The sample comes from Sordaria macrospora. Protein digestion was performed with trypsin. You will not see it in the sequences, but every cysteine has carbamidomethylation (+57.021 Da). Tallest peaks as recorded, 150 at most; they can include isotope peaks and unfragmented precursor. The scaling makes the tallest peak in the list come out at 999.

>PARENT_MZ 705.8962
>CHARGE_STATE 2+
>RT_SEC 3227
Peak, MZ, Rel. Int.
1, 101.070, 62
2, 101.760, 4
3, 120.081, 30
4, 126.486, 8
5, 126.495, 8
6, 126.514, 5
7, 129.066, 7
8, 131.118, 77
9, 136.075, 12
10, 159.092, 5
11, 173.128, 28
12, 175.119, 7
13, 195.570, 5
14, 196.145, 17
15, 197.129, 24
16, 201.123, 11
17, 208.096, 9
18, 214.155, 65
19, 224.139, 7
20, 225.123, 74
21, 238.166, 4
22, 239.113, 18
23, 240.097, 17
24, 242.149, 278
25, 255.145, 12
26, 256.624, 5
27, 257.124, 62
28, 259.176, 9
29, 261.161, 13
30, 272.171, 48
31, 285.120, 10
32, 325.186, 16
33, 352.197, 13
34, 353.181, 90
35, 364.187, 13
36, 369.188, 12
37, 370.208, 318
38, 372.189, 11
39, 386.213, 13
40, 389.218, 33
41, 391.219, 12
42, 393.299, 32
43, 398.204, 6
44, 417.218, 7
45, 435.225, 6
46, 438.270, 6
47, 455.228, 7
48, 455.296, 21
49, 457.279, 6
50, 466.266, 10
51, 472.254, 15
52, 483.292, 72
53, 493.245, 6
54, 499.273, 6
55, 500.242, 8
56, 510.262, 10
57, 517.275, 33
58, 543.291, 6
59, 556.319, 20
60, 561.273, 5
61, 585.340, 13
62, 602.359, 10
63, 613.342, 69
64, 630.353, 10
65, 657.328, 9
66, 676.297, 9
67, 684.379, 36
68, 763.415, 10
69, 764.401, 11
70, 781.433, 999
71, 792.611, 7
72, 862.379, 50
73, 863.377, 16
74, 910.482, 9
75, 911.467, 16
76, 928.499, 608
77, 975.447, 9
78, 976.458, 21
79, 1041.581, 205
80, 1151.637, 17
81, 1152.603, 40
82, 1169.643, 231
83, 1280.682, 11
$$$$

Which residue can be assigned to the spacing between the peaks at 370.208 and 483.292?
The step is 113.084; leucine or isoleucine (L/I) has residue mass 113.084 and matches it.

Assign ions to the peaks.
mz,ion
175.119,y1 +R
272.171,y2 +P
386.213,y3 +N
556.319,y5 +GI
613.342,y6 +G
684.379,y7 +A
781.433,y8 +P
391.219,y8 2+
928.499,y9 +F
1041.581,y10 +I
1169.643,y11 +Q
242.149,b2 +LQ
370.208,b3 +Q
483.292,b4 +I
255.145,y2-NH3
369.188,y3-NH3
764.401,y8-NH3
911.467,y9-NH3
1280.682,y12-NH3
224.139,b2-H2O
225.123,b2-NH3
352.197,b3-H2O
353.181,b3-NH3
466.266,b4-NH3
214.155,a2
455.296,a4
129.066,int(AG)
257.124,int(QQ)
261.161,int(IF)
325.186,int(INP)
389.218,int(QIF)
510.262,int(PAGGIN)
517.275,int(QQIF)
101.070,imm Q
120.081,imm F

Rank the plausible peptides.
LQQIFPAGGINPR (confidence 99%)
Probable second peptide in the scan: SIYAIWDQGNSR, 2+, precursor 705.34. Ions: b2 201.123, b3 364.187, b4 435.225, y5 561.273, y6 676.297, y7 862.379